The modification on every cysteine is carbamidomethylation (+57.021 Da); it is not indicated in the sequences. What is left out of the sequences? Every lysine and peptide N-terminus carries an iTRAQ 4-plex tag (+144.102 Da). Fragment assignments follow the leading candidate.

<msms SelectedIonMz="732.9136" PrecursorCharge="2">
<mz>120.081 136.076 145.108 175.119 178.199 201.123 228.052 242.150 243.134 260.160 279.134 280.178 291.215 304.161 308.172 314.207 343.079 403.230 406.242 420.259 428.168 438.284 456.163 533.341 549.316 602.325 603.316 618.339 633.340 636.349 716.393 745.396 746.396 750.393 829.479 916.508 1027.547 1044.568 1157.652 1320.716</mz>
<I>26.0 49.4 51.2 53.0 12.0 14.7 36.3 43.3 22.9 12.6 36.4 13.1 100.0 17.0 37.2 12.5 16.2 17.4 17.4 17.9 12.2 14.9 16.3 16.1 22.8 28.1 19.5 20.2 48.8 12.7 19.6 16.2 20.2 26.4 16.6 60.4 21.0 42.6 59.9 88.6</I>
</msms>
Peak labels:
ion	m/z
y1	175.119
y2	304.161
y3	403.230
y5	603.316
y6	716.393
y7	829.479
y8	916.508
y9	1044.568
y10	1157.652
b1	308.172
b3	549.316
b4	636.349
y7-H2O²⁺	406.242
y9-NH3	1027.547
b4-H2O	618.339
a1	280.178
internal-SL	201.123
internal-LQ	242.150
internal-SLL	314.207
Y immonium	136.076
tag ion	145.108
Top hit: YLQSLLAEVER - 99%
Modified residues: only the fixed ones
Calculated mass: 1463.8106 Da
Precursor mass error: +1.4 ppm
Bond coverage: 9 of 10
Protein match: Luc7-like protein 3 (Luc7l3, Q5SUF2)
Residues: 88-98
Organism: Mus musculus

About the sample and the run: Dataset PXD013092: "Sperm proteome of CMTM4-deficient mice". The sample comes from Mus musculus. Recorded for this sample: material: sperm; itraq mix: Cmtm4 knockout and wild type. Peptides were produced with trypsin as the protease. Spectra were acquired on Q Exactive.